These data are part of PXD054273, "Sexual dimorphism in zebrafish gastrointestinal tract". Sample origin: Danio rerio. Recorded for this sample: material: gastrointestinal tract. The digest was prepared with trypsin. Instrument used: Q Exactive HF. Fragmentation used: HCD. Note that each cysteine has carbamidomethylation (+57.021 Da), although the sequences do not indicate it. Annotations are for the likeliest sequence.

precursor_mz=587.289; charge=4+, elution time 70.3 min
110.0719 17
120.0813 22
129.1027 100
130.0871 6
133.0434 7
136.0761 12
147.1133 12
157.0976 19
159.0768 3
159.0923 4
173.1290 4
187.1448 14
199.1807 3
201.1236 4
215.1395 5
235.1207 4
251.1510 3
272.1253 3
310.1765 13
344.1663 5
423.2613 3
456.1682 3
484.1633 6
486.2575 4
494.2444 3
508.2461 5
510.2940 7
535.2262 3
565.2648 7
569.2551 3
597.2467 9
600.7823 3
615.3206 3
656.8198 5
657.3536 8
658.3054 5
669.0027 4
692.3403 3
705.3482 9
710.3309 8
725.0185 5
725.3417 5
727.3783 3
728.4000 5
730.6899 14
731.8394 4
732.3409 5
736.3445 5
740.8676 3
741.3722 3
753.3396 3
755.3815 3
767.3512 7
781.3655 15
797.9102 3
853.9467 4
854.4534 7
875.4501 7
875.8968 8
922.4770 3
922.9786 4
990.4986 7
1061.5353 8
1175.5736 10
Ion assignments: 147.1133 y1, 310.1765 y2, 423.2613 y3, 510.2940 y4, 657.3536 y5, 728.4000 y6, 990.4986 y8, 1061.5353 y9, 1175.5736 y10, 656.8198 y11++, 705.3482 y12++, 740.8676 y13++, 494.2444 y13+++, 853.9467 y15++, 922.4770 y16++, 615.3206 y16+++, 692.3403 y18+++, 730.6899 y19+++, 157.0976 b2, 272.1253 b3, 753.3396 b7, 736.3445 b14++, 130.0871 y1-NH3, 129.1027 a2, 725.3417 a7, 173.1290 int. SL-CO, 201.1236 int. SL, 235.1207 int. PH, 251.1510 int. HL, 484.1633 int. DACH, 535.2262 int. PHNAD, 110.0719 imm(H), 120.0813 imm(F), 133.0434 imm(C(cam)), 136.0761 imm(Y), 741.3722 y13++ isotope, 854.4534 y15++ isotope, 922.9786 y16++ isotope
Leading candidate: GVDACHLLAPHNADFAFSLYK [99%]
Theoretical neutral mass: 2345.1263 Da
Share of listed intensity explained: 72%
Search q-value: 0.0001
Residues the ladder does not order: G1-V2, A4-C5